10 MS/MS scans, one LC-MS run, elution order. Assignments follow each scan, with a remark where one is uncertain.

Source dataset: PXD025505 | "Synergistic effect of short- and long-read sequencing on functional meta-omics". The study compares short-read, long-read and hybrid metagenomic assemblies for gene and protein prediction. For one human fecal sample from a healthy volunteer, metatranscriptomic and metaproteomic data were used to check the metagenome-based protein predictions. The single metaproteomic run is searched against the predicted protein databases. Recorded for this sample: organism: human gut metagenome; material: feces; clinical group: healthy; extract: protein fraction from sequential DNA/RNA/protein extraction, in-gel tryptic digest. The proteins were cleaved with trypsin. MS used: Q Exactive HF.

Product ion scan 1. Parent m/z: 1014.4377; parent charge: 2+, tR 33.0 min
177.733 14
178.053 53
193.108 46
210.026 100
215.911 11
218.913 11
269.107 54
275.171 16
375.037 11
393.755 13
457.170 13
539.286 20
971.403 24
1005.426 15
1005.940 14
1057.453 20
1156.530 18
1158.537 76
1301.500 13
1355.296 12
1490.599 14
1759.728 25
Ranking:
* HMGMTAENVC(+57.02)TNE(+14.02)TYQK (confidence 40%)
Observed mass: 2026.861 Da
Annotated peaks: 275.171 = y2 | 539.286 = y4 | 1057.453 = y8 | 1156.530 = y9 | 1759.728 = y15 | 269.107 = b2 | 457.170 = b4 | 971.403 = b9 | 1005.426 = prec-H2O 2+ | 1005.940 = prec-NH3 2+

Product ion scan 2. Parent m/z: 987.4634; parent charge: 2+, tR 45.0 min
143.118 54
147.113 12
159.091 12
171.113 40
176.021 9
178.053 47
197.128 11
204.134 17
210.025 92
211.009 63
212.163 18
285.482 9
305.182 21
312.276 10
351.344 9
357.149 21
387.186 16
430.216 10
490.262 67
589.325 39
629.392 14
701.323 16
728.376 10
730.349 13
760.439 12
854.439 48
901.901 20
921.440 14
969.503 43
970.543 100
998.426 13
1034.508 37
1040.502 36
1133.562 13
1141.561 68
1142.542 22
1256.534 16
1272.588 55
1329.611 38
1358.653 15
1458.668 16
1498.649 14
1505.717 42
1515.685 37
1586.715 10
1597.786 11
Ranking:
* AVTDAGWMTADHQVGQTGK picked at isotope +1 (confidence 99%)
Chemical formula: C83H129N25O29S
Matched intensity: 47%
Bond coverage: 14 of 18
Observed mass: 1972.912 Da (M+1 peak)
Stretches of unproven order: A1-V2, T3-D4, A10-D11, G15-Q16
Annotated peaks: 147.113 = y1 | 204.134 = y2 | 305.182 = y3 | 490.262 = y5 | 589.325 = y6 | 854.439 = y8 | 1040.502 = y10 | 1141.561 = y11 | 1272.588 = y12 | 1458.668 = y13 | 1515.685 = y14 | 1586.715 = y15 | 901.901 = y17 2+ | 171.113 = b2 | 387.186 = b4 | 701.323 = b7 | 1256.534 = b12 | 1498.649 = y14-NH3 | 143.118 = a2 | 159.091 = Imm-W

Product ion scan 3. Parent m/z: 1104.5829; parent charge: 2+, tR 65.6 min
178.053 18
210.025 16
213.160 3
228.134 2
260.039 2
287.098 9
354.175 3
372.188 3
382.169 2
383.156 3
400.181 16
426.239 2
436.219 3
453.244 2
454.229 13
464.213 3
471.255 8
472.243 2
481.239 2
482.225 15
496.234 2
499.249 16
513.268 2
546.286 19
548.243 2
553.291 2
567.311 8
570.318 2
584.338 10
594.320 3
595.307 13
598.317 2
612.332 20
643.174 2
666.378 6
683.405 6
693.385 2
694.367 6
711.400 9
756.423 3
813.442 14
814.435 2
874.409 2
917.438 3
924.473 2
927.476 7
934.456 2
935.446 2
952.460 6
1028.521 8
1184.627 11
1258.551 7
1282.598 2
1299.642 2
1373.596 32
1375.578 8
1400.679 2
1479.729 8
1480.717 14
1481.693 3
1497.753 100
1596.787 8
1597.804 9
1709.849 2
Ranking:
* LVN(+0.98)GNLVPTDGVTNGPLPSNTK (confidence 90%)
* LVNGN(+0.98)LVPTDGVTNGPLPSNTK (confidence 5%)
These differ only in where the modification sits.
Chemical formula: C95H158N26O34
Matched intensity: 64%
Bond coverage: 12 of 21
Observed mass: 2207.151 Da
Stretches of unproven order: L1-V2, N3-N5, G11-V12, P16-L17, P18-K22
Annotated peaks for the leading candidate: 546.286 = y5 | 756.423 = y7 | 813.442 = y8 | 927.476 = y9 | 1028.521 = y10 | 1184.627 = y12 | 1299.642 = y13 | 1400.679 = y14 | 1497.753 = y15 | 213.160 = b2 | 499.249 = b5 | 612.332 = b6 | 711.400 = b7 | 1479.729 = y15-H2O | 1480.717 = y15-NH3 | 481.239 = b5-H2O | 482.225 = b5-NH3 | 594.320 = b6-H2O | 595.307 = b6-NH3 | 693.385 = b7-H2O | 694.367 = b7-NH3 | 471.255 = a5 | 584.338 = a6 | 683.405 = a7 | 228.134 = internal-NL | 287.098 = internal-N(+0.98)GN | 372.188 = internal-GVTN | 400.181 = internal-N(+0.98)GNL

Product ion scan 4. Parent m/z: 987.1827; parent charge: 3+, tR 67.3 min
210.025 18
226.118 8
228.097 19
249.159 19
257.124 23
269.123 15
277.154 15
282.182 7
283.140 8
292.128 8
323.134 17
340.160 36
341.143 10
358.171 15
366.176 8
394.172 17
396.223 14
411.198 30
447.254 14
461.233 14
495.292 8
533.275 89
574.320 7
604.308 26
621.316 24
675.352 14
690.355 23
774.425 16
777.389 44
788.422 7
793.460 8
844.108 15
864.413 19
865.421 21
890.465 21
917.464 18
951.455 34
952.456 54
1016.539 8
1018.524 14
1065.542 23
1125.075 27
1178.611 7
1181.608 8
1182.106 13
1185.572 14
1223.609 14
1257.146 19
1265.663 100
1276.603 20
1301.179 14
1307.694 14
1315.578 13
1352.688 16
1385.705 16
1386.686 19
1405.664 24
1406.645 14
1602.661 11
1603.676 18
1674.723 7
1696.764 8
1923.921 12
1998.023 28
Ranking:
* ANATAPAINVIENEKDYKVELAAPGMTK picked at isotope +1 (confidence 90%)
Chemical formula: C129H212N34O43S
Matched intensity: 42%
Bond coverage: 13 of 27
Observed mass: 2958.526 Da (M+1 peak)
Stretches of unproven order: A1-A3, P6-A7, N9-V10, I11-D16, Y17-K18, P24-K28
Annotated peaks: 533.275 = y5 | 604.308 = y6 | 675.352 = y7 | 788.422 = y8 | 917.464 = y9 | 1016.539 = y10 | 1307.694 = y12 | 1018.524 = y18 2+ | 1125.075 = y20 2+ | 1181.608 = y21 2+ | 1265.663 = y23 2+ | 1301.179 = y24 2+ | 257.124 = b3 | 358.171 = b4 | 1257.146 = y23-NH3 2+ | 340.160 = b4-H2O | 341.143 = b4-NH3 | 411.198 = b5-H2O | 226.118 = internal-APG | 282.182 = internal-PAI | 396.223 = internal-PAIN | 495.292 = internal-PAINV | 1182.106 = y21 2+ M+1

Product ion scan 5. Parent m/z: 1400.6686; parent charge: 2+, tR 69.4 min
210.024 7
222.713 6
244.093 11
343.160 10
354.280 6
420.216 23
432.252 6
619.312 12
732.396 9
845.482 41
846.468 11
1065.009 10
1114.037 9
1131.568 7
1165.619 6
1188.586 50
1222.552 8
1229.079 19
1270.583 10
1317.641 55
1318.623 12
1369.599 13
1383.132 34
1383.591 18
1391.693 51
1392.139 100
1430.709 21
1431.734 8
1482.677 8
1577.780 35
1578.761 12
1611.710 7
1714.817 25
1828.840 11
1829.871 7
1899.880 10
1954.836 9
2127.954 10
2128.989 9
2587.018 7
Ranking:
* NEVTEVNNANHFIEGGNDLLAQSTGR picked at isotope +1 (confidence 99%)
Chemical formula: C116H183N37O44
Matched intensity: 50%
Bond coverage: 13 of 25
Observed mass: 2799.323 Da (M+1 peak)
Stretches of unproven order: N1-E2, T4-E5, V6-N10, G16-D18, A21-Q22, S23-R26
Annotated peaks: 420.216 = y4 | 619.312 = y6 | 732.396 = y7 | 845.482 = y8 | 1131.568 = y11 | 1188.586 = y12 | 1317.641 = y13 | 1430.709 = y14 | 1577.780 = y15 | 1714.817 = y16 | 1114.037 = y21 2+ | 1229.079 = y23 2+ | 244.093 = b2 | 343.160 = b3 | 1369.599 = b12 | 1482.677 = b13 | 1611.710 = b14 | 1954.836 = b18

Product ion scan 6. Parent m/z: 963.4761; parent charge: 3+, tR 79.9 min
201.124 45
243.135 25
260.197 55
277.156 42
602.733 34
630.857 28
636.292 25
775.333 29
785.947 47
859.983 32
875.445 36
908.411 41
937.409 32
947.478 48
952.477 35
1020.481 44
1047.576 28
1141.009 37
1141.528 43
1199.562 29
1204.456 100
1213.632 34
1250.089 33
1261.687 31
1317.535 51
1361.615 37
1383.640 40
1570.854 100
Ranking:
* SPMHDYTENEIPVNHLFQQYAILK picked at isotope +1 (confidence 60%)
Observed mass: 2887.406 Da (M+1 peak)
Annotated peaks: 260.197 = y2 | 630.857 = y10 2+ | 1570.854 = y13 | 785.947 = y13 2+ | 1204.456 = b10 | 602.733 = b10 2+ | 1317.535 = b11 | 1141.009 = b19 2+

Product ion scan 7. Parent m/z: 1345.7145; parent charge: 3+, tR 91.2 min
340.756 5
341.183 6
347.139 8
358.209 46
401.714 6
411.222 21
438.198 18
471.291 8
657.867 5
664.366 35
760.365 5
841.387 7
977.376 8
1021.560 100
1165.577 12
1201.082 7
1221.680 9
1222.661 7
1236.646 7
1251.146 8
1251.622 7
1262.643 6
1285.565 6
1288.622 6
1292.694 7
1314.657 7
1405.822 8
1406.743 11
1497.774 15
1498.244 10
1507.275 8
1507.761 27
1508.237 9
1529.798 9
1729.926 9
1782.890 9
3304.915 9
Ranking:
* SC(+57.02)VAC(+57.02)GNDIALIKLSRSAQLGDAVQLASLPPAGDILPNK picked at isotope +2 (confidence 55%)
Observed mass: 4034.122 Da (M+2 peak)
Annotated peaks: 358.209 = y3 | 471.291 = y4 | 1021.560 = y10 | 1221.680 = y12 | 1405.822 = y14 | 347.139 = b3 | 977.376 = b9 | 1165.577 = b22 2+ | 1201.082 = b23 2+ | 1314.657 = b25 2+ | 1406.743 = b27 2+ | 341.183 = y3-NH3 | 1497.774 = b14-H2O | 1498.244 = b29-NH3 2+ | 438.198 = internal-PPAGD

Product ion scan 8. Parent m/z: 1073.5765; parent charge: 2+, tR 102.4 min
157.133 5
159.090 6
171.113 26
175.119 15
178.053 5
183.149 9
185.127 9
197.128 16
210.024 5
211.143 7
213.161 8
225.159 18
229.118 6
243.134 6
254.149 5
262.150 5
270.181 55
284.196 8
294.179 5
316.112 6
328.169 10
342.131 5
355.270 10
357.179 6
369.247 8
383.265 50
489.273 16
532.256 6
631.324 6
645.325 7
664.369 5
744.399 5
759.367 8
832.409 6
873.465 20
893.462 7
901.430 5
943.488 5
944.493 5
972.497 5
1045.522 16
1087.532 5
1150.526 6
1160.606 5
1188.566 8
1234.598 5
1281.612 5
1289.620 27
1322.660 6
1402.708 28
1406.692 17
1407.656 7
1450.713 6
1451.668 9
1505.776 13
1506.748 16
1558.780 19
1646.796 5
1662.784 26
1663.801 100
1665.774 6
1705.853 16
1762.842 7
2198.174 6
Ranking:
* VAVIVPDEYLGDVIGDLNSR picked at isotope +2 (confidence 99%)
Chemical formula: C95H154N24O32
Matched intensity: 46%
Bond coverage: 10 of 19
Observed mass: 2145.138 Da (M+2 peak)
Stretches of unproven order: V1-A2, P6-D7, E8-L10, G11-D12, V13-D16, L17-N18
Annotated peaks: 175.119 = y1 | 262.150 = y2 | 489.273 = y4 | 873.465 = y8 | 1045.522 = y10 | 1450.713 = y13 | 1662.784 = y15 | 171.113 = b2 | 270.181 = b3 | 383.265 = b4 | 355.270 = a4 | 284.196 = internal-AVI | 342.131 = internal-PDE | 1663.801 = y15 M+1

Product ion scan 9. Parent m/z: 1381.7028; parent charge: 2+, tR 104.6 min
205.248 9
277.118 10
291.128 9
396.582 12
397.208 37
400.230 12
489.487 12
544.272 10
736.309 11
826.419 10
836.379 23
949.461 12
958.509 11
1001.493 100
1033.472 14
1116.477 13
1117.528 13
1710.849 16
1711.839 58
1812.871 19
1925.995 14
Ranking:
* YPIADFEITPDVAIVDPDLAETMPK picked at isotope +2 (confidence 60%)
Observed mass: 2761.391 Da (M+2 peak)
Annotated peaks: 1001.493 = y9 | 1710.849 = y16 | 836.379 = b7 | 949.461 = b8 | 397.208 = internal-PIAD | 1711.839 = y16 M+1

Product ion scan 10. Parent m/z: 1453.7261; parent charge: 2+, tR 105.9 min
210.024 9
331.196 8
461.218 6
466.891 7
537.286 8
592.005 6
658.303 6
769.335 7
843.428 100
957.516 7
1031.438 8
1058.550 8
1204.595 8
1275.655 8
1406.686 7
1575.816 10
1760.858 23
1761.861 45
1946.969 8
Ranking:
* GLTDAAEC(+57.02)AAAIGEGLEAFTIPGSVAEQR picked at isotope +2 (confidence 60%)
Observed mass: 2905.438 Da (M+2 peak)
Annotated peaks: 843.428 = y8 | 1275.655 = y12 | 1760.858 = y17 | 658.303 = b7 | 1031.438 = b11 | 1761.861 = y17 M+1